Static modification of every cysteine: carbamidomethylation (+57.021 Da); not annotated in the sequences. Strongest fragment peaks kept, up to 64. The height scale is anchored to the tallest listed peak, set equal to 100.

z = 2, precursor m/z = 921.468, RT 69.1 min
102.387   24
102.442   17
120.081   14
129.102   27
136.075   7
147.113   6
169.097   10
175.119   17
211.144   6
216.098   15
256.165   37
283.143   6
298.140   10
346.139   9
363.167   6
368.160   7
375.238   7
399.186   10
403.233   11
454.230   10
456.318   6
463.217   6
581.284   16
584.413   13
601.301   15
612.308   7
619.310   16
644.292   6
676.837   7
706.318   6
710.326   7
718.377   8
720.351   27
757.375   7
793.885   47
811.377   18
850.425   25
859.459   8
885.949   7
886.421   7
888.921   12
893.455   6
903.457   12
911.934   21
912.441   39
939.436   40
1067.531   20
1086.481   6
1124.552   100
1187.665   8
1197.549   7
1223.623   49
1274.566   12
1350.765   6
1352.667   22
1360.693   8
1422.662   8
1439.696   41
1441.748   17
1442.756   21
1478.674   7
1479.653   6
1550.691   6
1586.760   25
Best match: AAIFSEVGKQTECFVR
Confidence: 0.99
Formula: C81H128N22O25S
Theoretical neutral mass: 1840.9142 Da
Backbone bonds with an ion: 13 of 15
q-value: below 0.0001
Order not shown by the fragments: C13-V15
Interpreted peaks: immonium F at 120.08, y1 at 175.12, b3 at 256.17, a4 at 375.24, b4 at 403.23, int(FSEV) at 463.22, y4 at 581.28, b6-H2O at 601.30, y10^2 at 612.31, b6 at 619.31, y11^2 at 676.84, y5 at 710.33, b7 at 718.38, y12^2 at 720.35, y13^2 at 793.89, y6 at 811.38, y14^2 at 850.43, y15^2 at 885.95, y7 at 939.44, y8 at 1067.53, y9 at 1124.55, y10 at 1223.62, y11 at 1352.67, y12-NH3 at 1422.66, y12 at 1439.70, y13 at 1586.76

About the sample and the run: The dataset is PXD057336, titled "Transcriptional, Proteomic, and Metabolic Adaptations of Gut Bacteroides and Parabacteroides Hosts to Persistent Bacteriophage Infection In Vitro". Enzymatic digestion was performed using trypsin. Tandem mass spectra were obtained on Orbitrap Exploris 480 by means of HCD fragmentation.